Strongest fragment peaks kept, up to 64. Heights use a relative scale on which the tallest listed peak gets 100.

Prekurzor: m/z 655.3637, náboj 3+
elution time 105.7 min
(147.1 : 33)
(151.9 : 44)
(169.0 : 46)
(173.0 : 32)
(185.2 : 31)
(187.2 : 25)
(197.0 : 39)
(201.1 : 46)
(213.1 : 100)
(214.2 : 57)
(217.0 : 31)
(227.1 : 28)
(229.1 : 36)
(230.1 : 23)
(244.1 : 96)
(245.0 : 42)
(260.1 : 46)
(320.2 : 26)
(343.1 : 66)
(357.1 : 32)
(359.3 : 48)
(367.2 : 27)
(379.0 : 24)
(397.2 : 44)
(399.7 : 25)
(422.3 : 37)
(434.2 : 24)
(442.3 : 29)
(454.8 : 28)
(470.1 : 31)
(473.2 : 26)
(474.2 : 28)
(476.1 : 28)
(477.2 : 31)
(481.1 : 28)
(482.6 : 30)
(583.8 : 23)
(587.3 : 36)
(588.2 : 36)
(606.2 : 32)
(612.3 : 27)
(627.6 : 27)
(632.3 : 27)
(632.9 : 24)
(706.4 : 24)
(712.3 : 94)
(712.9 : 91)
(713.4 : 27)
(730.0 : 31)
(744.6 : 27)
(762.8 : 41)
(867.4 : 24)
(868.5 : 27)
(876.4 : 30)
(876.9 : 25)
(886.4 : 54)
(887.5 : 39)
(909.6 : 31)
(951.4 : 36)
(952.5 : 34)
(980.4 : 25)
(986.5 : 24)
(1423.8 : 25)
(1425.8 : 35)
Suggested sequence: VNEVVPDGVKEPLNDVLK
Assignment confidence: 99%
Alternative assignments: none close
Calculated mass: 1963.0626 Da
Bond coverage: 12 of 17
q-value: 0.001
Protein match: Vomeromodulin (Bpifb9a, Q80XI7)
Residues: 231-248
Measured neutral mass: 1963.069 Da
Residues whose order the peaks leave open: V1-N2, P6-D7, G8-E11
Peak identities:
y1: 147.1
y2: 260.1
b3: 343.1
y3: 359.3
y7²⁺: 399.7
b4: 442.3
y4: 474.2
b11²⁺: 583.8
y5: 588.2
y11²⁺: 606.2
b12²⁺: 632.3
y13²⁺: 712.3
y16-NH3²⁺ or y16-H2O²⁺: 867.4
y16²⁺: 876.4
b17²⁺: 909.6
y13: 1423.8

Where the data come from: The sample is from Mus musculus. Protease: trypsin. Fragments were measured at unit resolution, so match them within 0.5 m/z.